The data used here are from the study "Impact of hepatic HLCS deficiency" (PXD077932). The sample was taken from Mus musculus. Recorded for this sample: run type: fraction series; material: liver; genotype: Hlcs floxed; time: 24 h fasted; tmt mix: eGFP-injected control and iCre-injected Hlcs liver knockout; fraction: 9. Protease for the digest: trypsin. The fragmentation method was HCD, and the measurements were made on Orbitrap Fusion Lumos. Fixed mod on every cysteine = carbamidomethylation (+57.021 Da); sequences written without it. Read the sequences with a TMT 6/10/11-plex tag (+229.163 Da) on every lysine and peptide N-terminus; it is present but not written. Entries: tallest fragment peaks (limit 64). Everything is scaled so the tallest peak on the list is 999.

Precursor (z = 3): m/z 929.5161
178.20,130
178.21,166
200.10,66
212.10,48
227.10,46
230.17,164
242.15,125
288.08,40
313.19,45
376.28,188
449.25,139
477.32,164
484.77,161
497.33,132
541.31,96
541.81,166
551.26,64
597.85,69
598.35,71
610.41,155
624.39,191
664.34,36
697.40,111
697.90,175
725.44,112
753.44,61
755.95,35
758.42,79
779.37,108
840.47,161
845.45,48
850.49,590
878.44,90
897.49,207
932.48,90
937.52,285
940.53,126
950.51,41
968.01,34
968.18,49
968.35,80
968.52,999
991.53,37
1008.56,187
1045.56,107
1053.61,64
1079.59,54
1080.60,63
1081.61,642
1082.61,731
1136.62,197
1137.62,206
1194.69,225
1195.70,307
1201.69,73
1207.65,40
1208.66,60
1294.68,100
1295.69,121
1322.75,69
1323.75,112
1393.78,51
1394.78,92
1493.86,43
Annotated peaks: y1 = 376.28, y2 = 477.32, y3 = 624.39, y4 = 753.44, y5 = 850.49, y6 = 937.52, y7 = 1008.56, y8 = 1079.59, y9 = 1136.62, y10 = 1207.65, y11 = 1294.68, b3 = 497.33, b4 = 610.41, b5 = 725.44, b6 = 840.47, b7 = 897.49, b8 = 968.52, b9 = 1081.61, b10 = 1194.69, b11 = 1322.75, b12 = 1393.78, y7-NH3 = 991.53, b8-H2O = 950.51, a8 = 940.53, a9 = 1053.61, int(QA) = 200.10, int(PE) = 227.10, int(LQ) = 242.15, int(DDG) = 288.08, int(LQA) = 313.19, tag ion = 230.17, y8 M+1 = 1080.60, b9 M+1 = 1082.61, y9 M+1 = 1137.62, b10 M+1 = 1195.70, y11 M+1 = 1295.69
Leading candidate: GPLLDDGALLQAVSAGAASPEFTK
How sure: very strong
Mass error: -0.1 ppm
Explained intensity: 73%
Cleavages seen: 21 of 23
Protein match: Protein FAM98A (Fam98a, Q3TJZ6)
Species: Mus musculus
Order not fixed by the main ion series: G1-L3